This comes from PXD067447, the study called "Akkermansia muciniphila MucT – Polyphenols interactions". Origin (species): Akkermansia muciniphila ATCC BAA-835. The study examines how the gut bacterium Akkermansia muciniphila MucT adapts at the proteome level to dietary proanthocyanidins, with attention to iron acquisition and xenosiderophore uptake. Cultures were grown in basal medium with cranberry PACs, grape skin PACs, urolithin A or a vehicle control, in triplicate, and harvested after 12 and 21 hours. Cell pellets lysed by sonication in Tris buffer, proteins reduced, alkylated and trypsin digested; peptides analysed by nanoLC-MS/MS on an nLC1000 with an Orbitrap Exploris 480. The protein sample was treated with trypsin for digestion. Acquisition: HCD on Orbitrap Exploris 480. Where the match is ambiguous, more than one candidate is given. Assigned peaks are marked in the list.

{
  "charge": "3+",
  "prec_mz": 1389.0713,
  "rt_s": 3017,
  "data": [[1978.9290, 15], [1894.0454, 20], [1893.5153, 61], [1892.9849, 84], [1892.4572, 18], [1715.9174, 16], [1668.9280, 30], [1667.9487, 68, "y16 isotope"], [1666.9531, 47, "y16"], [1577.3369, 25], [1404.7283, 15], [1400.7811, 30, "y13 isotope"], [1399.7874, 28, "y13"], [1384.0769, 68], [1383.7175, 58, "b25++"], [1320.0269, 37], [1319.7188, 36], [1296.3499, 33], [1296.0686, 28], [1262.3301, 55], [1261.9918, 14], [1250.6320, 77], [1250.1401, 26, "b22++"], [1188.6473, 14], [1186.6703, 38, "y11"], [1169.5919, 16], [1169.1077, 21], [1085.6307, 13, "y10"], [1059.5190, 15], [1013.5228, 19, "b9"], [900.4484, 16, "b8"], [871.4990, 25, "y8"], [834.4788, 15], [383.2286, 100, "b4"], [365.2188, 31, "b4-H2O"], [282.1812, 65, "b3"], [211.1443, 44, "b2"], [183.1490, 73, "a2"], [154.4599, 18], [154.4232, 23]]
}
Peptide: PIATPEQYITMLETAKKEGYAYPAVNVTTIEVINGALR
Conf.: 90%
Modified residues: none
Molecular formula: C188H302N46O58S
Precursor error: +2.5 ppm
Matched intensity: 48%
Protein match: Fructose-bisphosphate aldolase (Amuc_0721, B2UQ23)
Neutral mass: 4164.192 Da